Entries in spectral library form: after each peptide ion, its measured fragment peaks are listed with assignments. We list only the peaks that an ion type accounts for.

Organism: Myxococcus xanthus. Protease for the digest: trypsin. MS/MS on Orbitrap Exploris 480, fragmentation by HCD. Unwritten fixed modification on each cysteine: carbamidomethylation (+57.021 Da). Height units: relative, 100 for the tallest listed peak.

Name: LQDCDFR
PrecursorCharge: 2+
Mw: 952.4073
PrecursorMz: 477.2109
mz: [322.187, 411.660, 437.215, 597.239, 712.272, 823.304, 840.325]
abundance: [64, 12, 9, 23, 100, 32, 28]
annotation: ["y2", "y6-H2O++", "y3", "y4", "y5", "y6-NH3", "y6"]
Reliability: 99%

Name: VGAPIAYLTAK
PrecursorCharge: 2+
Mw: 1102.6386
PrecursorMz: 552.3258
mz: [282.182, 319.198, 438.763, 474.282, 595.350, 666.382, 779.467, 876.520, 1004.575]
abundance: [10, 10, 100, 11, 16, 64, 26, 52, 27]
annotation: ["internal API", "y3", "y8++", "y9++", "y5", "y6", "y7", "y8", "y10"]
Reliability: 99%